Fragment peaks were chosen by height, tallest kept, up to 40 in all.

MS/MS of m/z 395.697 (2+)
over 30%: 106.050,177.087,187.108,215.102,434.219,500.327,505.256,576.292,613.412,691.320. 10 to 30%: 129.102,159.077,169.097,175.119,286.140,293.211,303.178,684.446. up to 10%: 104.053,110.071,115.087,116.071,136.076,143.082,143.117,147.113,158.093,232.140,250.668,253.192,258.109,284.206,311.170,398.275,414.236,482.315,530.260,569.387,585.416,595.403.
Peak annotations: 104.053 (imm(M)), 115.087 (internal AA-CO), 143.082 (internal AA), 158.093 (y1-NH3), 175.119 (y1), 187.108 (a2), 215.102 (b2), 232.140 (y2), 258.109 (internal DAA), 286.140 (b3), 303.178 (y3), 434.219 (y4), 505.256 (y5), 576.292 (y6), 691.320 (y7)
Proposed peptide: VDAAMAGR, probability 99%
Molecular formula: C31H55N11O11S; Calculated monoisotopic mass: 789.3803 Da; Intensity explained: 59%; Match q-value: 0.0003; Protein's organism: Mus musculus; Observed mass: 789.379 Da; Stretches of unproven order: none

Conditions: The sample was sourced from Mus musculus. Sample conditions: material: brain. Proteolysis was carried out with trypsin. Mass spectrometer: Q Exactive.